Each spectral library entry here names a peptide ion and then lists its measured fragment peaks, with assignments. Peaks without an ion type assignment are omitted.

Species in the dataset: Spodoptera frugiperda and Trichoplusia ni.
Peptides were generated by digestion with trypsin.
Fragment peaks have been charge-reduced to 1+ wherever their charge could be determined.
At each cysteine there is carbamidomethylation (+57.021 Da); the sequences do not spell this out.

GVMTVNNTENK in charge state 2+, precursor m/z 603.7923
129.102	931	a2
147.113	90	y1
157.097	170	b2
205.101	141	int. MT-28
215.085	153	int. MT-18
233.096	231	int. MT
261.156	163	y2
460.234	114	y8(2+)
491.247	141	y4
516.740	162	y9-18(2+)
719.329	883	y6
818.402	944	y7
919.451	999	y8
1050.493	637	y9
Est. probability: 99%

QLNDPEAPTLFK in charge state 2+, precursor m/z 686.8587
120.081	28	Imm-F
129.102	32	y1-18
130.086	20	y1-17
147.113	75	y1
214.156	217	a2
224.140	83	b2-18
225.123	36	b2-17
227.104	34	int. PE
230.077	40	int. ND
242.150	45	b2
277.155	45	y2-17
294.181	104	y2
298.139	45	int. PEA
338.182	31	b3-18
339.167	108	b3-17
407.269	32	y3
453.211	100	b4-18
454.194	43	b4-17
605.364	370	y5
676.405	158	y6
750.340	47	b7-18
805.452	40	y7
902.501	999	y8
1017.529	45	y9
1131.565	165	y10
Est. probability: 99%

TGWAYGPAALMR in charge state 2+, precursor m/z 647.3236
136.076	35	Imm-Y
159.077	39	b2
159.092	539	Imm-W
175.119	48	y1
230.129	27	int. WA-28
258.125	59	int. WA
306.160	23	y2
315.145	41	int. GWA
327.145	20	b3-18
329.688	20	y6(2+)
345.156	270	b3
388.199	14	a4
416.193	211	b4
419.242	31	y3
490.283	25	y4
551.264	18	a5
579.256	28	b5
638.315	15	prec-18(2+)
658.371	337	y6
698.366	25	y7-17
715.393	870	y7
861.429	24	y8-17
878.456	999	y8
949.493	798	y9
1118.547	51	y10-17
1135.574	35	y10
Est. probability: 99%

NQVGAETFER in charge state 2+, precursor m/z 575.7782
175.119	53	y1
215.114	17	a2
225.098	18	b2-18
226.082	154	b2-17
243.109	349	b2
287.135	11	y2-17
304.163	13	y2
325.151	30	b3-17
342.178	97	b3
434.206	10	y3-17
451.232	24	y3
552.279	92	y4
663.306	25	y5-18
681.321	108	y5
752.359	100	y6
791.363	35	y7-18
809.380	999	y7
890.433	16	y8-18
891.425	16	y8-17
908.448	718	y8
1018.500	39	y9-18
1019.485	36	y9-17
Est. probability: 99%

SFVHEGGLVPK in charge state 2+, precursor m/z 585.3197
120.081	99	Imm-F
129.102	294	y1-18
147.113	164	y1
207.113	343	a2
226.154	295	y2-18
235.108	147	b2
244.166	999	y2
418.734	147	y8(2+)
468.272	101	y9(2+)
600.272	128	b5
714.324	114	b7
827.410	497	b8
836.461	125	y8
926.467	484	b9
Est. probability: 99%

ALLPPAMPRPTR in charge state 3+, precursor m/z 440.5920
157.134	137	a2
169.097	21	int. PA
175.119	30	y1
185.129	124	b2
414.731	18	y7(2+)
609.346	25	y5-17
626.373	14	y5
908.474	83	y8-17
925.504	623	y8
1005.534	99	y9-17
1022.556	999	y9
1135.642	193	y10
Est. probability: 99%